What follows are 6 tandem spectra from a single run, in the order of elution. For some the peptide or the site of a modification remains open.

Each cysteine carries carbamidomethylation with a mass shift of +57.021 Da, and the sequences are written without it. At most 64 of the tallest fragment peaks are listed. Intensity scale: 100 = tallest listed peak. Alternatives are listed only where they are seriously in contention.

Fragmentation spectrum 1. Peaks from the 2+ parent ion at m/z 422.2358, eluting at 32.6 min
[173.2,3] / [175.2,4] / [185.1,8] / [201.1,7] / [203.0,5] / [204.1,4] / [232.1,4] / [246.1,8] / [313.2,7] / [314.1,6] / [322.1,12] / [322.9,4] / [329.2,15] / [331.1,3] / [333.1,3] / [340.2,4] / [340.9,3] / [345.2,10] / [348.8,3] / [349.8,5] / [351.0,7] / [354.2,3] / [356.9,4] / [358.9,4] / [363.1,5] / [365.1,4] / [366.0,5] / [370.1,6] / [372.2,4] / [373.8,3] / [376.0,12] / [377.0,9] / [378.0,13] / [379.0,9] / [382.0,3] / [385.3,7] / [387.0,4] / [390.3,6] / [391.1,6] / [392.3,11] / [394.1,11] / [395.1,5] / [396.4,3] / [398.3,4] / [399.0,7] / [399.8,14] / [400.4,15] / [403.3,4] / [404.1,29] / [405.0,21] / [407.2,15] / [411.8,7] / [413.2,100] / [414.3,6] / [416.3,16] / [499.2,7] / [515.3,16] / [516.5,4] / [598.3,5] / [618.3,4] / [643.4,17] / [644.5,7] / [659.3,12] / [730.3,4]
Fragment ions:
175.2 y1
201.1 b2
246.1 y2
322.1 y6++
329.2 b3
345.2 y3
413.2 precursor-H2O++
416.3 y4
499.2 b5
515.3 y5
516.5 y5 isotope
598.3 b6
643.4 y6
644.5 y6 isotope
Rank 1: AEQVAVAR (prob. 0.98)

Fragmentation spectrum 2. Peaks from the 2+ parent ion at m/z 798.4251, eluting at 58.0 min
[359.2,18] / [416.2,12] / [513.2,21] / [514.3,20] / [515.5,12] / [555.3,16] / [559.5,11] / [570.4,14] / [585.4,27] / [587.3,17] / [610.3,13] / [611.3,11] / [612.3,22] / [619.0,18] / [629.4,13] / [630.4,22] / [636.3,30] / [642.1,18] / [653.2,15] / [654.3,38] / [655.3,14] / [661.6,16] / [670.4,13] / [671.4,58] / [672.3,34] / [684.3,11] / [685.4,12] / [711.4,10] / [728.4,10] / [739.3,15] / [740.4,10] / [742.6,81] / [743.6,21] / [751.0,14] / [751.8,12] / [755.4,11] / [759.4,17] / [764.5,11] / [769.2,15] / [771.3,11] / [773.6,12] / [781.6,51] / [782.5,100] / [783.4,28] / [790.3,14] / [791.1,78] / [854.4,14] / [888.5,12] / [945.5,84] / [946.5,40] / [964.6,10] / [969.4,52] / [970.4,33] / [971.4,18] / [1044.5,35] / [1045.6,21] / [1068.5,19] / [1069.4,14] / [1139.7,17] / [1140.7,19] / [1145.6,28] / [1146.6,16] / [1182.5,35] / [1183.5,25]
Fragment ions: nothing assigned
Rank 1: unassigned

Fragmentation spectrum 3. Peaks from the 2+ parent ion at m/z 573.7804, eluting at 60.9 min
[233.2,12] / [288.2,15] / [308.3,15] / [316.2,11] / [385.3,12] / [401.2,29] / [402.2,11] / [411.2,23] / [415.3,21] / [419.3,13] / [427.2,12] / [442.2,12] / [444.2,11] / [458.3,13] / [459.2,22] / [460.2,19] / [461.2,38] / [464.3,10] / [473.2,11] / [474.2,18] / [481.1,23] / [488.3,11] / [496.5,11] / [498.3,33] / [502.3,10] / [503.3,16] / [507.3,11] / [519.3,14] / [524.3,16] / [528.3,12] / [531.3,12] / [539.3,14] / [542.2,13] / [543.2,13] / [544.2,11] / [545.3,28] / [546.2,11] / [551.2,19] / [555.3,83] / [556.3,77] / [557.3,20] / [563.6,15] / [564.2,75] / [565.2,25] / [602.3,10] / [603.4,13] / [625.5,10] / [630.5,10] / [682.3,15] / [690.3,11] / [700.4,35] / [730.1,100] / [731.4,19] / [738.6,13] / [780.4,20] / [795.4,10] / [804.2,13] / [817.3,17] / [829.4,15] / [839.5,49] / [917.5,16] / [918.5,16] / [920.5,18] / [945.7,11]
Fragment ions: nothing assigned
Rank 1: unknown

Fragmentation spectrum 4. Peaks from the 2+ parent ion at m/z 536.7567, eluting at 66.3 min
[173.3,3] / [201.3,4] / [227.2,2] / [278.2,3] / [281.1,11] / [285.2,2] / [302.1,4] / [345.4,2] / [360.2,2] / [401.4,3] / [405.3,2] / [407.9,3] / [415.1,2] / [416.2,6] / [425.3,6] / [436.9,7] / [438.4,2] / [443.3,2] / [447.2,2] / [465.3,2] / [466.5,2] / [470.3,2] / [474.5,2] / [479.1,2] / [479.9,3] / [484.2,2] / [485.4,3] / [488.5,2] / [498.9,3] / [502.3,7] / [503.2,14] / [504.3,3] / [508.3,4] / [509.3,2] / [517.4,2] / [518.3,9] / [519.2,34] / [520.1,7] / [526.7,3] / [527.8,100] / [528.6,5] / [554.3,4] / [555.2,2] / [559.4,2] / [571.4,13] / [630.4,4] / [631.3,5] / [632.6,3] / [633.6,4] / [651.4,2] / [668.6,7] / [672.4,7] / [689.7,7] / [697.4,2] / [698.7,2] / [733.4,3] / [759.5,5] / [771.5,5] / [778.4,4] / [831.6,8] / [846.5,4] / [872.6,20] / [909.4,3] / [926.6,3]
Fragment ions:
278.2 y2
425.3 y3
502.3 b4-NH3
519.2 b4
520.1 b4 isotope
527.8 precursor-H2O++
554.3 y4
555.2 y4 isotope
630.4 b5-H2O
631.3 b5-NH3
651.4 y5-NH3
778.4 b6-NH3
831.6 y6
909.4 b7-NH3
Rank 1: QLYNEFMK (prob. 0.85)

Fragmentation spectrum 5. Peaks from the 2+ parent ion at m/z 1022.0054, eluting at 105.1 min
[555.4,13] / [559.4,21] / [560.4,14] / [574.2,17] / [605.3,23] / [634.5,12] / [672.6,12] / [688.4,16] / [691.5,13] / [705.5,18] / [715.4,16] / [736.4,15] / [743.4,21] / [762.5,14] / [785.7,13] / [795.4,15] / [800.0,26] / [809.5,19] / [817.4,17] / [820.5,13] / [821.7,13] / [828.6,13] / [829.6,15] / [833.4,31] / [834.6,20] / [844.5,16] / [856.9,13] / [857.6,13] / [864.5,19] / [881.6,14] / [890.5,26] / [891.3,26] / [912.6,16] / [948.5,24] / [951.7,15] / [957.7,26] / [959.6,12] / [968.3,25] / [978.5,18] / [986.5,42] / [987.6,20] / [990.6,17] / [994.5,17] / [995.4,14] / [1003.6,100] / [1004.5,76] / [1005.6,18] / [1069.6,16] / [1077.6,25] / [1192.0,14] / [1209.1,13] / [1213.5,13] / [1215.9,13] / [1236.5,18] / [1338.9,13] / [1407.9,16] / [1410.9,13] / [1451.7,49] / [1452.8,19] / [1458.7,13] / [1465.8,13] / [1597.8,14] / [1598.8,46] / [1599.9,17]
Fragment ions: nothing assigned
Rank 1: unknown

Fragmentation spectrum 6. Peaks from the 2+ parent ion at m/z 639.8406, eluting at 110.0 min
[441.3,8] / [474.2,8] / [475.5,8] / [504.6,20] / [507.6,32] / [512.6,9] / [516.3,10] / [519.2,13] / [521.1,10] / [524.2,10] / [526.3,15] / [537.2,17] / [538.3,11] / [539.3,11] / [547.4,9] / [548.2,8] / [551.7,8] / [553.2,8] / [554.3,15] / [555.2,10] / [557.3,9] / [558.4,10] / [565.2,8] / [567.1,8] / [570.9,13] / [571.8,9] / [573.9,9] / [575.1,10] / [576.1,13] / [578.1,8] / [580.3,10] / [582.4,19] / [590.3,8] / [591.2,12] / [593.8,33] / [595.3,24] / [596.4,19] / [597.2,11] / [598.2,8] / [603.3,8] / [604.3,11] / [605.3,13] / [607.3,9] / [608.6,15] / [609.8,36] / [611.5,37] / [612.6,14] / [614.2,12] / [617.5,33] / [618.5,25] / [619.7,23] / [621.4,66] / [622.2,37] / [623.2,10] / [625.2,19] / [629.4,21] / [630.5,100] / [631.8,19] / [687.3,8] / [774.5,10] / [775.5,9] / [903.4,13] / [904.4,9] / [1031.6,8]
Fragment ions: nothing assigned
Rank 1: no confident match

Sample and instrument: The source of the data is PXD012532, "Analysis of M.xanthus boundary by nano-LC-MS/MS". The specimen is from Myxococcus xanthus DK 1622. Colony cells at interaction zone scraped from CTT agar, sonicated in PBS, reduced/alkylated, filter desalted, trypsin in-solution digest, ZipTip C18; nano-LC C18 (Reprosil) 120 min gradient, LTQ Orbitrap Velos Pro, DDA top10 CID. Experimental condition: strain: DK1622; material: colony cells from interaction zone; medium: CTT agar (1.5%); pairing: wild type with wild type (non-boundary); genotype: wild type. Enzyme used for proteolysis: trypsin. Instrument and fragmentation method: LTQ Orbitrap Velos, CID. Fragment masses are of low resolution, good to about 0.5 m/z.